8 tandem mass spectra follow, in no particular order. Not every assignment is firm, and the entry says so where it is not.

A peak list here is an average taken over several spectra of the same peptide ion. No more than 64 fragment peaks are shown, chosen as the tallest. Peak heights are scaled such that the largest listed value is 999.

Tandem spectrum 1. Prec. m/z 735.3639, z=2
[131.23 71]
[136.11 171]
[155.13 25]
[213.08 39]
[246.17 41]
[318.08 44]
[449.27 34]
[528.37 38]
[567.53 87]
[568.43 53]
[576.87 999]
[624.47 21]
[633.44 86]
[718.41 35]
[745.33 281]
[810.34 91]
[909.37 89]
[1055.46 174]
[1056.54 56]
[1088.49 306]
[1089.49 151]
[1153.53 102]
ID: FGLPFVM(ox)GTTGGNR (prob. 60%)
Assigned peaks: b(3) 318.08; y(10)++ 528.37; y(11)++ 576.87; y(12)-H2O++ 624.47; a(6) or y(12)++ 633.44; y(10) 1055.46; y(10) isotope 1056.54; a(12) 1153.53

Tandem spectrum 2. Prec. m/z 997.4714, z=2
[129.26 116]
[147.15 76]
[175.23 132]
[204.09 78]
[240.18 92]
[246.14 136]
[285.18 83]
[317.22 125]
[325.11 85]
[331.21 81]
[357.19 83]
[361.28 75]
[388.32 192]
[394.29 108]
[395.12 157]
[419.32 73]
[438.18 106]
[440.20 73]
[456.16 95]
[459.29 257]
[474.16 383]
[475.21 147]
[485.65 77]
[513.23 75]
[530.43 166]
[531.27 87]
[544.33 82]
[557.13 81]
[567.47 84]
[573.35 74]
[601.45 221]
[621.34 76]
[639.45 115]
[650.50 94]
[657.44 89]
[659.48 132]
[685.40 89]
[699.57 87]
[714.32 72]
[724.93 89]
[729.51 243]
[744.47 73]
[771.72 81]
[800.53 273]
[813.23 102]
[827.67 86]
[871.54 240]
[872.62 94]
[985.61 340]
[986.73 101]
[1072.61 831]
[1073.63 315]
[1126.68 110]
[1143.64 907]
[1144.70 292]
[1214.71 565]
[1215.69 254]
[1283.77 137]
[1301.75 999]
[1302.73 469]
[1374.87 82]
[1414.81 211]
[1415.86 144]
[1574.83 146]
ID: GSSSTC(cam)LSAASNAAQAAAAAAR (prob. 99%)
Assigned peaks: y(1) 175.23; a(3) 204.09; y(2) 246.14; y(3) 317.22; y(4) 388.32; y(5) 459.29; y(6)-NH3 513.23; y(6) 530.43; y(7) 601.45; y(8) 729.51; y(9) 800.53; y(10) 871.54; y(10) isotope 872.62; y(11) 985.61; y(11) isotope 986.73; y(12) 1072.61; y(12) isotope 1073.63; y(13)-NH3 1126.68; y(13) 1143.64; y(13) isotope 1144.70; y(14) 1214.71; y(14) isotope 1215.69; y(15)-H2O 1283.77; y(15) 1301.75; y(15) isotope 1302.73; y(16) 1414.81; y(16) isotope 1415.86; y(17) 1574.83

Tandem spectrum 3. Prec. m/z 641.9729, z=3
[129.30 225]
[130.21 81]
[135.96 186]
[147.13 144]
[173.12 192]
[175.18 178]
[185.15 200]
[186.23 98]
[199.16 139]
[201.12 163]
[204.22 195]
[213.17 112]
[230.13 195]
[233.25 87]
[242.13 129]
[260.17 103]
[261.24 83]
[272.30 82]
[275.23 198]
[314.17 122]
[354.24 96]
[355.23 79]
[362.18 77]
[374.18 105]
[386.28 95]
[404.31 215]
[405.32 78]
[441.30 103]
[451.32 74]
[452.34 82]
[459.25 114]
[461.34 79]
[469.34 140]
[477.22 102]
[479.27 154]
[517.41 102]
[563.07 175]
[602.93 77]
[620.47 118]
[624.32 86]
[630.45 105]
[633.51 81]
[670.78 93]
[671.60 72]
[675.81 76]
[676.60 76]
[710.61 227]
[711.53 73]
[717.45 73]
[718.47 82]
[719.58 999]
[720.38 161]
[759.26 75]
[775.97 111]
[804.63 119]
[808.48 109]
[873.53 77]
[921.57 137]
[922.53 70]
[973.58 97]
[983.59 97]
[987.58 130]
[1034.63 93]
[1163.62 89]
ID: GGDSGLPTDHNNELIEAGK (prob. 99%)
Assigned peaks: y(1) 147.13; y(2) 204.22; b(3) 230.13; y(3) 275.23; b(5) 374.18; y(4)-H2O 386.28; y(4) 404.31; y(4) isotope 405.32; a(6) 459.25; b(10)++ or b(6)-H2O 469.34; y(5) or b(11)-H2O++ 517.41; y(10)++ 563.07; y(11)++ 620.47; y(6) 630.45; y(12)++ 670.78; y(13)++ 719.58; y(14)++ 775.97; y(15)++ 804.63; y(8) 873.53; y(9) 987.58

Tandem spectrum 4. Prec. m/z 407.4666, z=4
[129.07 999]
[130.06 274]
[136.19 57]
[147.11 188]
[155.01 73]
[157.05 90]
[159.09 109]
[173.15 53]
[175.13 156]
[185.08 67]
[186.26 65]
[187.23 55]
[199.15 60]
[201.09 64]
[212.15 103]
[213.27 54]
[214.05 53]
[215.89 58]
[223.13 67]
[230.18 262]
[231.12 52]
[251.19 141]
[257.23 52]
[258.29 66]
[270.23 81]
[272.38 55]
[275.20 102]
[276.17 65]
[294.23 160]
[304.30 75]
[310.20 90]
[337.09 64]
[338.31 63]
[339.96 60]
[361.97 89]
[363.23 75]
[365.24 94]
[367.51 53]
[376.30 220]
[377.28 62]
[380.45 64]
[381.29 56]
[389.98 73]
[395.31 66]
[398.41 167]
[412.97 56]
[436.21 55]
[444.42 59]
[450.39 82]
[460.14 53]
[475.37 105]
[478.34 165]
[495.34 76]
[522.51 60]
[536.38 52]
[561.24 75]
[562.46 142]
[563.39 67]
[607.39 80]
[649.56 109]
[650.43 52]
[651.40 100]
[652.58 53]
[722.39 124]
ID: GAAGVHLEDQSSVTKK (prob. 99%)
Assigned peaks: b(2) 129.07; y(1) 147.11; y(2) 275.20; y(3) 376.30; y(3) isotope 377.28; y(4) 475.37; y(5) 562.46; y(5) isotope 563.39; y(6) 649.56; y(6) isotope 650.43

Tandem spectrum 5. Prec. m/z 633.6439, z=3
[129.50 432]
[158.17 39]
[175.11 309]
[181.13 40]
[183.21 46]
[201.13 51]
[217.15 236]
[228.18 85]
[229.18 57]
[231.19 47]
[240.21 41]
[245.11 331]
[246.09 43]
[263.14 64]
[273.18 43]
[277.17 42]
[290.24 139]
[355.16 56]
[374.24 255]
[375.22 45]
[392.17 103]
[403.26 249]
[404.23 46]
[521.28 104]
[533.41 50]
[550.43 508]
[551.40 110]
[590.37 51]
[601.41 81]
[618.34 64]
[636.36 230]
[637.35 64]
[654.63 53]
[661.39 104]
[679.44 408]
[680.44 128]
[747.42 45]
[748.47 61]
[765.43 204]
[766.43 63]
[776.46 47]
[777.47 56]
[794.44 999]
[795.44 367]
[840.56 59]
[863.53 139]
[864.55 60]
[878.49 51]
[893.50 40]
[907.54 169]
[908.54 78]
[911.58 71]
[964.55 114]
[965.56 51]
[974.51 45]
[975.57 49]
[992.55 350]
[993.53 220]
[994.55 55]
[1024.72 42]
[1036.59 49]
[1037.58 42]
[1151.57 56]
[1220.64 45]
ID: KVPFEFDEIDEFLDR (prob. 99%)
Assigned peaks: y(1)-NH3 158.17; y(1) 175.11; b(2) 228.18; y(2)-NH3 273.18; y(2) 290.24; y(3) 403.26; y(3) isotope 404.23; y(4)-NH3 533.41; y(4) 550.43; y(4) isotope 551.40; b(5) 601.41; y(5)-H2O 661.39; y(5) 679.44; y(5) isotope 680.44; b(6) 748.47; y(6)-H2O 776.46; y(6)-NH3 777.47; y(6) 794.44; y(6) isotope 795.44; b(7) 863.53; b(7) isotope 864.55; y(7) 907.54; y(7) isotope 908.54; a(8) 964.55; b(8)-H2O 974.51; b(8) 992.55; b(8) isotope 993.53; y(8) 1036.59; y(9) 1151.57; b(10) 1220.64

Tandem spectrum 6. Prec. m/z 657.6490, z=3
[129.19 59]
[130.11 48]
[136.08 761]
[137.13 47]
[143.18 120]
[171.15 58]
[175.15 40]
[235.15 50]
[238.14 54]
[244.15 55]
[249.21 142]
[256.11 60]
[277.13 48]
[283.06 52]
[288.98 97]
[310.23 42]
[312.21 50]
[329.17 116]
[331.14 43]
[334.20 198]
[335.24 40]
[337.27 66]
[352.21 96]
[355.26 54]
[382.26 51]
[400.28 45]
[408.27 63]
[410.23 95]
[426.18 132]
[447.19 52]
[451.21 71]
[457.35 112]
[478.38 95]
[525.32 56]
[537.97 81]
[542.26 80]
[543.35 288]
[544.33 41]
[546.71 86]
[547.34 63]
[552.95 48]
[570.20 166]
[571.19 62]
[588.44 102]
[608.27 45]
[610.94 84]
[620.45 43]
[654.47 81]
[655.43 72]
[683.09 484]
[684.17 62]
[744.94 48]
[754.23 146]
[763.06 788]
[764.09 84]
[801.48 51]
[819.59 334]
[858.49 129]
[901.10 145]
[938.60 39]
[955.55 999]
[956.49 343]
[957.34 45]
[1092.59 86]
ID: GLYLC(cam)GSGAHPGGGVMGAPGR (prob. 99%)
Assigned peaks: Imm-Y 136.08; a(2) 143.18; b(2) 171.15; y(1) 175.15; y(3)-NH3 312.21; y(3) 329.17; b(3) 334.20; y(4)-H2O 382.26; y(4) 400.28; b(4) 447.19; y(5) 457.35; y(11)++ 478.38; y(12)++ or y(18)+++ 546.71; y(6) 588.44; y(14)++ 610.94; y(15)++ 654.47; y(16)++ 683.09; y(17)++ 763.06; y(9) 801.48; y(18)++ 819.59; y(10) 858.49; y(19)++ 901.10; y(11) 955.55; y(11) isotope 956.49; y(12) 1092.59

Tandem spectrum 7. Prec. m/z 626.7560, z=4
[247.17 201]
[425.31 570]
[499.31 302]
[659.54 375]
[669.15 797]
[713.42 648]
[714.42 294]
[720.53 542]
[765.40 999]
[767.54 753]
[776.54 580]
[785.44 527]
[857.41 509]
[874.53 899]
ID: KDEYC(cam)C(cam)VGSAANDC(cam)HPTNYSR (prob. 60%)
Assigned peaks: y(3) 425.31; y(7) 874.53

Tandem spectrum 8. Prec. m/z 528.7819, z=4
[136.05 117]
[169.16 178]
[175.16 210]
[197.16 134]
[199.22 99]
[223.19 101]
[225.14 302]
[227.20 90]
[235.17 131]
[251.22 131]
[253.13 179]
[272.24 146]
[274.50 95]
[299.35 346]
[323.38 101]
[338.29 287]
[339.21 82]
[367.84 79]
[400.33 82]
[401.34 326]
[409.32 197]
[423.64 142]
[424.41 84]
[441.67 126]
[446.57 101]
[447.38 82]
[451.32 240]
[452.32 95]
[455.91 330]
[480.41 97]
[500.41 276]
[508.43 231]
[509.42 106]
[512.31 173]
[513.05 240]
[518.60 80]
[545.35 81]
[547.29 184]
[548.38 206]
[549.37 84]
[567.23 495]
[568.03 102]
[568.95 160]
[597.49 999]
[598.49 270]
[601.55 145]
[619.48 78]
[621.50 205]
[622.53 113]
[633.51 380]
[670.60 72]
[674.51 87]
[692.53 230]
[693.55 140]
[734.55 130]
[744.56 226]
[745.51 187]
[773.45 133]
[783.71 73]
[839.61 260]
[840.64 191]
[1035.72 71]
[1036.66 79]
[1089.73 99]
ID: HDFM(ox)PEHILELHPVLLR (prob. 99%)
Assigned peaks: y(1) 175.16; a(2) 225.14; b(2)-H2O 235.17; b(2) 253.13; y(5)++ 299.35; y(6)++ 367.84; b(3) 400.33; y(3) 401.34; b(7)++ 455.91; y(4) 500.41; b(8)++ 512.31; y(9)++ 545.35; b(4) 547.29; b(9)++ 568.95; y(5) 597.49; y(5) isotope 598.49; b(10)++ 633.51; y(11)++ 670.60; y(6) 734.55; b(6) 773.45; y(13)++ 783.71; y(9) 1089.73

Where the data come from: Taxonomy: Zea mays. Precursor fragmentation: HCD. Low-resolution MS/MS; allow 0.5 m/z on fragment masses.